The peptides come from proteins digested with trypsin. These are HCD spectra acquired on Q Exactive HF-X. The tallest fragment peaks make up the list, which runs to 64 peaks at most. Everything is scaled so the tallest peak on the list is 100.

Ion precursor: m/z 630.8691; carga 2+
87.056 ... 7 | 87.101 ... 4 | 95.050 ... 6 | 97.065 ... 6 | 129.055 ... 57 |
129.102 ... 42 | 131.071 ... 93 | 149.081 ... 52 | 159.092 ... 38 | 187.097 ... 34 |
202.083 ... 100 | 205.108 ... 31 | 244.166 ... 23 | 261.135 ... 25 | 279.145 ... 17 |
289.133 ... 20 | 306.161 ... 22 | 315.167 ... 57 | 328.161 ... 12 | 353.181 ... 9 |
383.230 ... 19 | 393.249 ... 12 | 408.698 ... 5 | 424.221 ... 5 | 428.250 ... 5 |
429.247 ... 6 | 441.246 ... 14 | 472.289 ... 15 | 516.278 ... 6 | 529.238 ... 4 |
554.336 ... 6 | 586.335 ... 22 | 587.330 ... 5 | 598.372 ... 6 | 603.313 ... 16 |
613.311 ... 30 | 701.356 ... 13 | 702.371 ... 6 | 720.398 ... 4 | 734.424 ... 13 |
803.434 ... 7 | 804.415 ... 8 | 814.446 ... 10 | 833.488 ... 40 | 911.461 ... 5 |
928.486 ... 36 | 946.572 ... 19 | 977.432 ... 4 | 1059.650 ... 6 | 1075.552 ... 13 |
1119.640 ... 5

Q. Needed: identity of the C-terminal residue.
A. The residue is lysine (K).

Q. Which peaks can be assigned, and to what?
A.
87.06 N immonium
129.10 y1-H2O
202.08 b2
315.17 b3
328.16 internal VNN
393.25 y3
428.25 b4
441.25 internal IVNN
734.42 y6
833.49 y7
946.57 y8
1059.65 y9

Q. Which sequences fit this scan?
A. SNLIVNNIVFK
Assignment confidence: 99%

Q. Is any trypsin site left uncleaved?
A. Missed cleavages: none.